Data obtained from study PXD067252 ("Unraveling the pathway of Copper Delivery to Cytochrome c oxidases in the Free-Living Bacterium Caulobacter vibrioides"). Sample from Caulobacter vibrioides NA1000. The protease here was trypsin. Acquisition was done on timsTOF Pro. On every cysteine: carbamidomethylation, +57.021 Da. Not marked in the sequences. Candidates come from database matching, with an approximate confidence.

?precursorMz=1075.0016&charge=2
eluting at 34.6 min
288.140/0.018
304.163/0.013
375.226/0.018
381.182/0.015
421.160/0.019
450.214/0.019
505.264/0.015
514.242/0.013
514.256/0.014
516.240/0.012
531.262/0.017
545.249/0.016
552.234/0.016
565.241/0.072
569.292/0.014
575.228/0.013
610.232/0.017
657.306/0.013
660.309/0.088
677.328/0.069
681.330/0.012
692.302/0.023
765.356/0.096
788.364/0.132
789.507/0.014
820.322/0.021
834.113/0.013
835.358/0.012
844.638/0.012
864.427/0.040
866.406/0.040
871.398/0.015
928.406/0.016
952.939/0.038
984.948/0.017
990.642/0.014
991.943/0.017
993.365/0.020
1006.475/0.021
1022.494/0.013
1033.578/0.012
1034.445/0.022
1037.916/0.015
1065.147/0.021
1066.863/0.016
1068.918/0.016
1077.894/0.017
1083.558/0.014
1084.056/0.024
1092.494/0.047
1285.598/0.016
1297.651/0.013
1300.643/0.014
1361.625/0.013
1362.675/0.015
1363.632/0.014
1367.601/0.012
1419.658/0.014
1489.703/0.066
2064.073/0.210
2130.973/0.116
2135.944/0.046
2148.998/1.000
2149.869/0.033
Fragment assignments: 2148.998 [prec], 788.364 [b7], 765.356 [y7], 660.309 [b6], 565.241 [y5], 1489.703 [y14], 864.427 [y8], 952.939 [y18²⁺], 450.214 [y4], 531.262 [b5], 1297.651 [y13-CH4SO], 514.242 [b5-NH3], 1361.625 [y13], 681.330 [y13²⁺]
Peptide matches:
1. MITGQEQPDDGIVSIDAGM[Oxidation]R | 90%
Mods: oxidation on M19
Precursor error: +2.8 ppm
Protein: Probable ATP-binding protein YbiT (CCNA_01050, A0A0H3C5C8)
Position in protein: 46-65
Precursor neutral mass: 2147.989 Da